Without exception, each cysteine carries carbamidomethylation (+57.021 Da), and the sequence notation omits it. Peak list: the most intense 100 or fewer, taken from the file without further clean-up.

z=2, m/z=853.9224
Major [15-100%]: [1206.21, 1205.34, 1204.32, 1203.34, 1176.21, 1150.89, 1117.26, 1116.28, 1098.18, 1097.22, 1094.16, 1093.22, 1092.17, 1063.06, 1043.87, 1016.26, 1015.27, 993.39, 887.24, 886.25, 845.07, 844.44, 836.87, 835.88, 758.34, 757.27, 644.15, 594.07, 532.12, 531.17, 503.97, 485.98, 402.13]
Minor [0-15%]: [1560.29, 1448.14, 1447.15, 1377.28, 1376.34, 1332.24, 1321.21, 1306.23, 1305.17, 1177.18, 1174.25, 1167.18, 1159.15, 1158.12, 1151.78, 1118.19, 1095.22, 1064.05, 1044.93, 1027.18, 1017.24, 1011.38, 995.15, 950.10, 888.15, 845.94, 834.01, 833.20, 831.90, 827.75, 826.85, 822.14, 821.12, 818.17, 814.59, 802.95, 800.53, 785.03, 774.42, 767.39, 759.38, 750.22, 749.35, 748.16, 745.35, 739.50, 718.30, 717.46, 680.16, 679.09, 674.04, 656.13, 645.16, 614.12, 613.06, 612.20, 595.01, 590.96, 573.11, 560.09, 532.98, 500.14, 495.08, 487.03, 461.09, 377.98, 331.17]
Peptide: ATDSESTEEILEAALK
Match probability: 0.99
Other contenders: -
Modified residues: none
Formula: C71H119N17O31
Bond coverage: 12 of 15
Observed mass: 1705.830 Da
Ion assignments: 331.17 (y3) | 402.13 (y4) | 485.98 (b5-H2O) | 487.03 (b5-H2O isotope) | 503.97 (b5) | 531.17 (y5) | 573.11 (b6-H2O) | 590.96 (b6) | 644.15 (y6) | 645.16 (y6 isotope) | 674.04 (b7-H2O) | 757.27 (y7) | 802.95 (b8-H2O) | 818.17 (y15^2+) | 821.12 (b8) | 886.25 (y8) | 887.24 (y8 isotope) | 950.10 (b9) | 1015.27 (y9) | 1016.26 (y9 isotope) | 1063.06 (b10) | 1064.05 (b10 isotope) | 1116.28 (y10) | 1158.12 (b11-H2O) | 1176.21 (b11) | 1177.18 (b11 isotope) | 1203.34 (y11) | 1204.32 (y11 isotope) | 1305.17 (b12) | 1306.23 (b12 isotope) | 1332.24 (y12) | 1376.34 (b13) | 1377.28 (b13 isotope) | 1560.29 (b15)

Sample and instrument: Digest: trypsin. Frag. method: CID. Fragments were measured at unit resolution, so match them within 0.5 m/z.